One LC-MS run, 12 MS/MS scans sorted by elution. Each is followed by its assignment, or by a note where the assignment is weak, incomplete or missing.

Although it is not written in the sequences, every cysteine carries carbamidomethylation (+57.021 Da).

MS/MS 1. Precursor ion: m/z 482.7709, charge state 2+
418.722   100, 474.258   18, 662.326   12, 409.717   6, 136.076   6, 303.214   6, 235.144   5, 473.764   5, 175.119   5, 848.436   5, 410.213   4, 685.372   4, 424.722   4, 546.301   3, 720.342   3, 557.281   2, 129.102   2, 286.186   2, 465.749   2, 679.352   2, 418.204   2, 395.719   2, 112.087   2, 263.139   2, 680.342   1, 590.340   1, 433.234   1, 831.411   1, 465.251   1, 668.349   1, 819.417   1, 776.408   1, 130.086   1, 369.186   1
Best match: VYRQDRK
Confidence: 90%
Assignments: prec-NH3++ (474.26); b5 (662.33); b6++ (409.72); Imm-Y (136.08); y2 (303.21); a2 (235.14); prec-H2O++ (473.76); y6-NH3 (848.44); y5-NH3 (685.37); y6-NH3++ (424.72); y4 (546.30); y1-H2O (129.10); y2-NH3 (286.19); Imm-R-NH3 (112.09); b2 (263.14); y6++ (433.23); y1-NH3 (130.09)

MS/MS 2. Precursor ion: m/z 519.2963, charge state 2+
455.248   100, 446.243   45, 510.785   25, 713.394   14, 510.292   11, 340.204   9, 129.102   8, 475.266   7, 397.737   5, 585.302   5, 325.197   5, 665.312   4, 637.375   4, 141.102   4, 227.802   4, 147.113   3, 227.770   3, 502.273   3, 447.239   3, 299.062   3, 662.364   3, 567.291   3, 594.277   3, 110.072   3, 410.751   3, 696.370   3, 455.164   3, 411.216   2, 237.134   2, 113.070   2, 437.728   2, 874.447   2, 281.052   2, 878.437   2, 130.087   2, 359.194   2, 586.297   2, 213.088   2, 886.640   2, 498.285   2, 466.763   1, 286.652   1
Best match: APRPTRPDK
Confidence: 30%
Assignments: b8++ (446.24); prec-NH3++ (510.79); y6 (713.39); prec-H2O++ (510.29); b6++ (340.20); y1-H2O (129.10); y8-NH3++ (475.27); b3 (325.20); a2 (141.10); y1 (147.11); internal PTRPD (567.29); y6-NH3 (696.37); b8-NH3++ (437.73); b8-NH3 (874.45); y1-NH3 (130.09); y3 (359.19); internal PD (213.09)

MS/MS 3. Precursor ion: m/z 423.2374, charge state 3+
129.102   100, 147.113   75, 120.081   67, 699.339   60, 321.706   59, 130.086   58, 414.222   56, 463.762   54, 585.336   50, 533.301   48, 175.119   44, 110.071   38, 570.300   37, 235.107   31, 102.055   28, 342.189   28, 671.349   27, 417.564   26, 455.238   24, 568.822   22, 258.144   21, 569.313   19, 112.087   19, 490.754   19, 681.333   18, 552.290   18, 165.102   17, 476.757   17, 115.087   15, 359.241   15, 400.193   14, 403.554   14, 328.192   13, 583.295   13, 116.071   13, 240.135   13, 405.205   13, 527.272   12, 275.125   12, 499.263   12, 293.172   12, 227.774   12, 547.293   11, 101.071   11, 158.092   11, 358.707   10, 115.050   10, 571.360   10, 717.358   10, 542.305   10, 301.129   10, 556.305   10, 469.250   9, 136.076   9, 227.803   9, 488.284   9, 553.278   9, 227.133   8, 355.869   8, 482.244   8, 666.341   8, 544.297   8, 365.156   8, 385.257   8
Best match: GGARGQRPEAIR
Confidence: 99%
Assignments: y8++ (463.76); y5 (585.34); y9-NH3++ (533.30); y1 (175.12); Imm-E (102.06); b4 (342.19); prec-NH3+++ (417.56); b9++ (455.24); y10-NH3++ (568.82); Imm-R-NH3 (112.09); b10++ (490.75); y3 (359.24); b6 (527.27); y5++ (293.17); b11++ (547.29); Imm-Q (101.07); a3 (158.09); b2 (115.05); y4 (488.28); b10-NH3++ (482.24); b7-NH3 (666.34)

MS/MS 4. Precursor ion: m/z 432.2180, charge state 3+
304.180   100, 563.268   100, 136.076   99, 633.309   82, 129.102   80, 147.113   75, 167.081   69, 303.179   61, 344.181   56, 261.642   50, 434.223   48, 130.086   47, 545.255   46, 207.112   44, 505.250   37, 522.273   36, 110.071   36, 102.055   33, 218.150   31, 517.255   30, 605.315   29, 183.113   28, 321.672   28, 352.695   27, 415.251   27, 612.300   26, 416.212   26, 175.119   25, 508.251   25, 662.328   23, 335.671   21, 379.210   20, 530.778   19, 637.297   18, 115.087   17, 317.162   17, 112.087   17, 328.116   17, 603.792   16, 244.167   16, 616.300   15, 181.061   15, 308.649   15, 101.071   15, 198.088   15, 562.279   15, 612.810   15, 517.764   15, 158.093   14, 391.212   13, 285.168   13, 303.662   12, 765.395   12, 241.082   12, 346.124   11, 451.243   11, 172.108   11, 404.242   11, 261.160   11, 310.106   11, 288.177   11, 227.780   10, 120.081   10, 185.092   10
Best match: AYRNQVEESAK
Confidence: 99%
Assignments: y5 (563.27); Imm-Y (136.08); b5 (633.31); y1-H2O (129.10); y1 (147.11); y4 (434.22); y1-NH3 (130.09); y5-H2O (545.26); a2 (207.11); b4 (505.25); Imm-E (102.06); y2 (218.15); a5 (605.32); y10++ (612.30); y4-H2O (416.21); y6 (662.33); y9++ (530.78); b5++ (317.16); Imm-R-NH3 (112.09); internal EES-H2O (328.12); y10-NH3++ (603.79); b5-NH3++ (308.65); Imm-Q (101.07); b3 (391.21); internal EES (346.12)

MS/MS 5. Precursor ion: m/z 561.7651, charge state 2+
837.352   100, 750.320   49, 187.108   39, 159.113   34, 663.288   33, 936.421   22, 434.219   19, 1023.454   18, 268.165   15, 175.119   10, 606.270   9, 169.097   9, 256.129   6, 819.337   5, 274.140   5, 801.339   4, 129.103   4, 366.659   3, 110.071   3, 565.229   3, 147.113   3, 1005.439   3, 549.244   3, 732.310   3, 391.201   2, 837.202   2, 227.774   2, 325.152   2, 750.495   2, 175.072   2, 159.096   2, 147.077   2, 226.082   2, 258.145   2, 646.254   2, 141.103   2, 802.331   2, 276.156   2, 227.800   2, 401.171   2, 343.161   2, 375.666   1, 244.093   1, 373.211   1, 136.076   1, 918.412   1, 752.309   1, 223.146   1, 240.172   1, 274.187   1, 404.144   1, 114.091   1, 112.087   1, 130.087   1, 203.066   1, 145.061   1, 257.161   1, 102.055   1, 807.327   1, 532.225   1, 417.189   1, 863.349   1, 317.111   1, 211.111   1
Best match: VSVSSGGDCVR
Confidence: 99%
Assignments: y8 (837.35); y7 (750.32); b2 (187.11); a2 (159.11); y6 (663.29); y9 (936.42); y3 (434.22); y10 (1023.45); b3-H2O (268.17); y1 (175.12); y5 (606.27); b2-H2O (169.10); internal SVS-H2O (256.13); y8-H2O (819.34); internal SVS (274.14); y7-H2O++ (366.66); y10-H2O (1005.44); y4 (549.24); y7-H2O (732.31); internal SS (175.07); internal SS-CO (147.08); y7++ (375.67); b4 (373.21); y9-H2O (918.41); y2 (274.19); Imm-R-NH3 (112.09); internal SG (145.06); y2-NH3 (257.16); y3-NH3 (417.19); internal SGGD (317.11)

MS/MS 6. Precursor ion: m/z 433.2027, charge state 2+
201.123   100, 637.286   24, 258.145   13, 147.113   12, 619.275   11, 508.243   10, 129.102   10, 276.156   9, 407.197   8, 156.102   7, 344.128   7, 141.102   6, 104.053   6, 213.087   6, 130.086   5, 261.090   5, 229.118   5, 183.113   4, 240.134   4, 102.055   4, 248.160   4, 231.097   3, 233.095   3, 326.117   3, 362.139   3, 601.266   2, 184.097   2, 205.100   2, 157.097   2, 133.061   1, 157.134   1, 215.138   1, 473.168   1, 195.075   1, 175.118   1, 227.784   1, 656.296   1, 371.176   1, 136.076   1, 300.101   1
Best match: DIETMEK
Confidence: 98%
Assignments: a2 (201.12); y5 (637.29); y2-H2O (258.15); y1 (147.11); y5-H2O (619.28); y4 (508.24); y1-H2O (129.10); y2 (276.16); y3 (407.20); internal ETM-H2O (344.13); Imm-M (104.05); internal ET-H2O (213.09); y1-NH3 (130.09); internal ME (261.09); b2 (229.12); Imm-E (102.06); internal ET (231.10); internal TM (233.10); internal ETM (362.14); internal TM-CO (205.10)

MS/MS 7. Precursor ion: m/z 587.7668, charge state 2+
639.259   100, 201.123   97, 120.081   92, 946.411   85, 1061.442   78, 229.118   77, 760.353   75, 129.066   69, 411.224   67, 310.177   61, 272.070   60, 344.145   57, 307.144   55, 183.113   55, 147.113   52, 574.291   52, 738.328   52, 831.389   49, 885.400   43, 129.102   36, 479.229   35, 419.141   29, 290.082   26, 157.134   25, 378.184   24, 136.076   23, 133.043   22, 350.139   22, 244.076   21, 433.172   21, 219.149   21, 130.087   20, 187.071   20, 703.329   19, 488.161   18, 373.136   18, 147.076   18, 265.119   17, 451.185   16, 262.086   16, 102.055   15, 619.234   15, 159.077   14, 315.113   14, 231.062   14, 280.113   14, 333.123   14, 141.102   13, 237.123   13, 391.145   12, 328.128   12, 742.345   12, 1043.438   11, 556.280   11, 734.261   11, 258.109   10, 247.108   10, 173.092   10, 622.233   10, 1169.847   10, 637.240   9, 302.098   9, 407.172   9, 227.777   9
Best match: LDDAGEYTYK
Confidence: 99%
Assignments: a2 (201.12); y8 (946.41); y9 (1061.44); b2 (229.12); y6 (760.35); internal AG (129.07); y3 (411.22); y2 (310.18); b3 (344.15); y1 (147.11); y4 (574.29); y7 (831.39); y1-H2O (129.10); Imm-Y (136.08); y1-NH3 (130.09); internal DA (187.07); y5 (703.33); internal DAGE (373.14); internal YT (265.12); internal GEYT (451.19); Imm-E (102.06); internal DA-CO (159.08); internal DD (231.06); internal YT-CO (237.12); y6-H2O (742.35); y9-H2O (1043.44); y4-H2O (556.28); internal AGE (258.11); internal YT-H2O (247.11); internal DDA (302.10)
Probably co-isolated: ECFVCTACK [z=2] - b2 (290.08); y2 (307.14); y3 (378.18); y4 (479.23); y5 (639.26); y6 (738.33); y7 (885.40)

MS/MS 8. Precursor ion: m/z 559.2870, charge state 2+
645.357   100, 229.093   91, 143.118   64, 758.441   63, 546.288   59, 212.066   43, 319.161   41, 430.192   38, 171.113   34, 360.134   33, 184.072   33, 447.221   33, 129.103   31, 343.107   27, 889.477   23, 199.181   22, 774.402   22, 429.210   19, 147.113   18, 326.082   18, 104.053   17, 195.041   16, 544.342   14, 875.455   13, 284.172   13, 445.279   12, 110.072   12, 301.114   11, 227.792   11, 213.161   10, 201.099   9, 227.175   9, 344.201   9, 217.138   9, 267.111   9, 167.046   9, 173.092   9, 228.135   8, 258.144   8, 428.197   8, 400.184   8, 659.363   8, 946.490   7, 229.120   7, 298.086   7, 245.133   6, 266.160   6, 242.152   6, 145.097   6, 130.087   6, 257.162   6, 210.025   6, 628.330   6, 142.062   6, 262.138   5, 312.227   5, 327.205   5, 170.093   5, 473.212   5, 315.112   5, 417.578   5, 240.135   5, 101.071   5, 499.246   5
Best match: NNMIVVQGDK
Confidence: 99%
Assignments: y6 (645.36); b2 (229.09); y7 (758.44); y5 (546.29); b2-NH3 (212.07); y3 (319.16); y4-NH3 (430.19); b3 (360.13); y4 (447.22); y1-H2O (129.10); b3-NH3 (343.11); y8 (889.48); y4-H2O (429.21); y1 (147.11); Imm-M (104.05); internal QGD (301.11); internal IV (213.16); a2 (201.10); internal MIV (344.20); internal MI-CO (217.14); internal VQ (228.14); internal VQGD (400.18); internal MI (245.13); y1-NH3 (130.09); y6-NH3 (628.33); y2 (262.14); internal IVV (312.23); internal VVQ (327.21); b4 (473.21); Imm-Q (101.07)

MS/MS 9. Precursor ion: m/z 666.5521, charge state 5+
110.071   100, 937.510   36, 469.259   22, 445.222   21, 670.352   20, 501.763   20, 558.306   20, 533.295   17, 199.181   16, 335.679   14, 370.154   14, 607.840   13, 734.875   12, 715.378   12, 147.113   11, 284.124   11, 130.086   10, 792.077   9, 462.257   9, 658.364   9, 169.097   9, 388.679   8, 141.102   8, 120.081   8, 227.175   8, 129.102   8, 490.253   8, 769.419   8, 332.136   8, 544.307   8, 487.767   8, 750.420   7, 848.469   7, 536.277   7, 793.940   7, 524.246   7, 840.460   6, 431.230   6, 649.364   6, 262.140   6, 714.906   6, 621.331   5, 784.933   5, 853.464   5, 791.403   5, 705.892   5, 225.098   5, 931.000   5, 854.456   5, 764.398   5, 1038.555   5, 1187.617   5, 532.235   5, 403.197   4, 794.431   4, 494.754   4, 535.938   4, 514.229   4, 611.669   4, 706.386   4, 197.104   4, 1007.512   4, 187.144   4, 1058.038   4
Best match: unassigned

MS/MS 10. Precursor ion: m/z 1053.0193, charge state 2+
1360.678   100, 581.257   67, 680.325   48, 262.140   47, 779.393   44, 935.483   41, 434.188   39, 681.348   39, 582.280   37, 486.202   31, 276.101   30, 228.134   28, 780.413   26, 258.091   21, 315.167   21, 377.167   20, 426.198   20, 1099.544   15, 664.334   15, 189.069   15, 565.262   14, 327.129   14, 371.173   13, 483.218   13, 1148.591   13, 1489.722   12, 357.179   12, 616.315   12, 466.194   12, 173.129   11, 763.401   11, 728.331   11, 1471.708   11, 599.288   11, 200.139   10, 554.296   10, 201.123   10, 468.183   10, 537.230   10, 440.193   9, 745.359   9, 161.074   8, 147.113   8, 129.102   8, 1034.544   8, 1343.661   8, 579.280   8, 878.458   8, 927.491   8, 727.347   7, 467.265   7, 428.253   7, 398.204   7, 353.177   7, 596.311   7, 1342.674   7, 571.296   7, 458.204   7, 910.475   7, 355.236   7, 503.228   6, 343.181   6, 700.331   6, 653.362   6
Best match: unidentified

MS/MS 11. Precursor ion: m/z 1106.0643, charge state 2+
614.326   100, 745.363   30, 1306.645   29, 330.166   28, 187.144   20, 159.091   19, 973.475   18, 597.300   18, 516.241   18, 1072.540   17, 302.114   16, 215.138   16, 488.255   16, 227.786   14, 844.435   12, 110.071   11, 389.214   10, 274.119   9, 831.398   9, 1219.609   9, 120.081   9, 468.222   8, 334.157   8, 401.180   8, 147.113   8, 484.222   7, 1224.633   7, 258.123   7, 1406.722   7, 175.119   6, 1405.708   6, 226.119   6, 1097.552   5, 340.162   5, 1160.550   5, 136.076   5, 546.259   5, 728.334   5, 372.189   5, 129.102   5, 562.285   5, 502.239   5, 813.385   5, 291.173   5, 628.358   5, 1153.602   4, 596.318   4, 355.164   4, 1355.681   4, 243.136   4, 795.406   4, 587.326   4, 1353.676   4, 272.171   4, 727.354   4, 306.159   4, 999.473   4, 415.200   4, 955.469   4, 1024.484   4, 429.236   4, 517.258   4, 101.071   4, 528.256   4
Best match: unassigned

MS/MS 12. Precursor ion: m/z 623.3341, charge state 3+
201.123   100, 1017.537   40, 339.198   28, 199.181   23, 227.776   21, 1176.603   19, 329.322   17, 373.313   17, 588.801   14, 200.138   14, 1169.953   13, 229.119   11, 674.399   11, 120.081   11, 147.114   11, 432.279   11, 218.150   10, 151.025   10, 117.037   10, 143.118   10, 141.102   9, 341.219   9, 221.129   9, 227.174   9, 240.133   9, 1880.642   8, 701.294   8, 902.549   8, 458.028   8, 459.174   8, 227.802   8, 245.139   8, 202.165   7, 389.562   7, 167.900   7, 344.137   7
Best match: unassigned

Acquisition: The sample derives from Mus musculus. Study of the PWK/PhJ mouse as a model of diet-induced steatohepatitis with cardiac dysfunction. Male and female mice housed at thermoneutral or room temperature were fed chow or Western diet, and liver and heart tissues were profiled by label-free proteomics. Conditions of this sample: strain: PWK/PhJ; material: heart. Cleavage enzyme: trypsin. Which instrument and fragmentation? Orbitrap Exploris 480 and HCD.